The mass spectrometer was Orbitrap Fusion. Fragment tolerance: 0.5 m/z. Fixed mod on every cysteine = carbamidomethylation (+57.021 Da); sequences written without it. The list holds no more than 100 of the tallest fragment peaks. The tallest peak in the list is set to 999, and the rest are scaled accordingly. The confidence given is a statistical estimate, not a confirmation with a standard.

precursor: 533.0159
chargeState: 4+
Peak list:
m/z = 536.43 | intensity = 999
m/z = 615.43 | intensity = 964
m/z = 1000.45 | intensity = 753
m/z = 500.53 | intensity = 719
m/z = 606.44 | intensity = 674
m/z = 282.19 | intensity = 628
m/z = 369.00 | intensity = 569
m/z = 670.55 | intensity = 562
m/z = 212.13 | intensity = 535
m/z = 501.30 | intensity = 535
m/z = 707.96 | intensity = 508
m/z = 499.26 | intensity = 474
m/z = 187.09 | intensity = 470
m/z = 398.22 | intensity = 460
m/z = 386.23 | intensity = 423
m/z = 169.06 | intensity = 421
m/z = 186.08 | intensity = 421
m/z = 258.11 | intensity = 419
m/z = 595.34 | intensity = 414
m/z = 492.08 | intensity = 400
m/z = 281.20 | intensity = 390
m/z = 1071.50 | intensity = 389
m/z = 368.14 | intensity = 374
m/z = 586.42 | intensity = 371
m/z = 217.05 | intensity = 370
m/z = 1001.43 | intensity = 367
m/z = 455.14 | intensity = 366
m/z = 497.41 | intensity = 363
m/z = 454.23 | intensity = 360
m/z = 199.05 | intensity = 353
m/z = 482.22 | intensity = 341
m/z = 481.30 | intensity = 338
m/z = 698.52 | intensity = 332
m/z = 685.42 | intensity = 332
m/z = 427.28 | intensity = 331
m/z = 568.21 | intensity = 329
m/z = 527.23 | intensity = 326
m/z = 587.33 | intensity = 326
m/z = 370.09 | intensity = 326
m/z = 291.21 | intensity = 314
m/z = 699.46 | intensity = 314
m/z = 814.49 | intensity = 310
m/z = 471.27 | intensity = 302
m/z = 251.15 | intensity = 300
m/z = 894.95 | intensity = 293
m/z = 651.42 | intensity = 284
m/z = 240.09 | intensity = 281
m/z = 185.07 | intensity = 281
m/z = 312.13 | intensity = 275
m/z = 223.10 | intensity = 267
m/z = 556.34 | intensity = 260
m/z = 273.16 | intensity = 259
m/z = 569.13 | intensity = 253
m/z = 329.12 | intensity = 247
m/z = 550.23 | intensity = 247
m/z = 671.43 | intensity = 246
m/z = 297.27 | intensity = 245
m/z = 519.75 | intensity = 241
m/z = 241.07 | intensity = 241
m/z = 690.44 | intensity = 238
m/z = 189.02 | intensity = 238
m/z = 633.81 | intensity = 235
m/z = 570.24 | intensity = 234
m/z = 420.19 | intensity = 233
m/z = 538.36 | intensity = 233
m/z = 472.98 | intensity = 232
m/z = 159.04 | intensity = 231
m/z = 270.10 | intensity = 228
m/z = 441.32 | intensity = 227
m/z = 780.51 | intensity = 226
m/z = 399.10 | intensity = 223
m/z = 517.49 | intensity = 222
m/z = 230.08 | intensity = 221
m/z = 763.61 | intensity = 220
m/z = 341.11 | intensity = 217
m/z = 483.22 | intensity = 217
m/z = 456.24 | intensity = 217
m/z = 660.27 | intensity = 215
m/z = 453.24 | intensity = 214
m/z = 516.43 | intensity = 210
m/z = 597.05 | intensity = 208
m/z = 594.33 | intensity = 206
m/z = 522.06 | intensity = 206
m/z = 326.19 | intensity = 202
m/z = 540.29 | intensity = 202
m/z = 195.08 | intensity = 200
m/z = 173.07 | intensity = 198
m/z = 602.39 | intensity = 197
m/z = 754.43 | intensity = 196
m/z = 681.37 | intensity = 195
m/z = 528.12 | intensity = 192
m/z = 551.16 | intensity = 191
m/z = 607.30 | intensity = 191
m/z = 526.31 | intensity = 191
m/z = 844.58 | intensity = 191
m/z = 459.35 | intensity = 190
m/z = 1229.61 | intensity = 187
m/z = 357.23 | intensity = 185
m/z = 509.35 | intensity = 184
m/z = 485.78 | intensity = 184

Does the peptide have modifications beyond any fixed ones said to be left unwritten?
Yes, the peptide has a heavy SILAC label on K18, a heavy SILAC label on K19 and a heavy SILAC label on K20.

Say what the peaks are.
{"y2 +K[Label:13C(6)15N(2)]K[Label:13C(6)15N(2)]": 291.21, "y3 +K[Label:13C(6)15N(2)]": 427.28, "y4 +E": 556.34, "y5 +E": 685.42, "y6 +E": 814.49, "y8 +GE": 1000.45, "y9 +A": 1071.50, "y11 +GT": 1229.61, "y11++": 615.43, "y13++ +GQ": 707.96, "b2 +QE": 258.11, "b3 +A": 329.12, "b4 +G": 386.23, "b5 +I": 499.26, "b6 +S": 586.42, "y2-H2O": 273.16, "b2-H2O": 240.09, "b3-NH3": 312.13, "b8-H2O": 754.43, "a2": 230.08, "y8 isotope": 1001.43}

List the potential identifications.
1. QEAGISEGQGTAGEEEEK[Label:13C(6)15N(2)]K[Label:13C(6)15N(2)]K[Label:13C(6)15N(2)] 99%

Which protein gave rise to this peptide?
Density-regulated protein (DENR, O43583), residues 76 to 95.

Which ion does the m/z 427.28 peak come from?
m/z 427.28 represents y3, namely the last 3 residues (KKK), charge 1+.

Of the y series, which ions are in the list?
y2, y3, y4, y5, y6, y8, y9, y11 and y13.